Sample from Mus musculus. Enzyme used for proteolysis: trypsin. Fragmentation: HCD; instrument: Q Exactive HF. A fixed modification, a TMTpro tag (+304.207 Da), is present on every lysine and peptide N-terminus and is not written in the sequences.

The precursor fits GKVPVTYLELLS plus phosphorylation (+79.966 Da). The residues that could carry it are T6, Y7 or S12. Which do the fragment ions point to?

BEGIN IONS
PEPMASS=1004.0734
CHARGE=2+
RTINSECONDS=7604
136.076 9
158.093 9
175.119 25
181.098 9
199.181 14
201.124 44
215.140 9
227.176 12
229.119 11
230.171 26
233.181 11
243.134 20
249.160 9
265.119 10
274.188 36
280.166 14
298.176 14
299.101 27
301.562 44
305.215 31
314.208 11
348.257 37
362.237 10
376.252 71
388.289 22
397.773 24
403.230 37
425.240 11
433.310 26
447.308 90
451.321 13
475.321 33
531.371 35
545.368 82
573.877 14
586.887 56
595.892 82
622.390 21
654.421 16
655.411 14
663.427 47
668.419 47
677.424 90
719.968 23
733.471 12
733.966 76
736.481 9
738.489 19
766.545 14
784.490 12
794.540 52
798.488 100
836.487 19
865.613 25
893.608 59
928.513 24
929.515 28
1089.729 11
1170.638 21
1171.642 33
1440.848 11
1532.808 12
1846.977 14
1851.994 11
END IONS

The ions b7++ at 677.424, b8++ at 733.966 and b9++ at 798.488 fit S12 and not Y7. What is seen for b6++ at 595.892, b7++ at 677.424 and b9++ at 798.488 fits S12 and does not fit T6. Answer: S12 (GKVPVTYLELLS(ph)).

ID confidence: firm
Annotation:
299.10: y2
362.24: b1
794.54: b2
893.61: b3
1089.73: b5
595.89: b6++
677.42: b7++
733.97: b8++
798.49: b9++
201.12: y2-H3PO4
314.21: y3-H3PO4
586.89: b6-H2O++
668.42: b7-H2O++
766.55: a2
865.61: a3
280.17: int(PVT-H2O)
298.18: int(PVT)
136.08: immonium Y
305.22: whole tag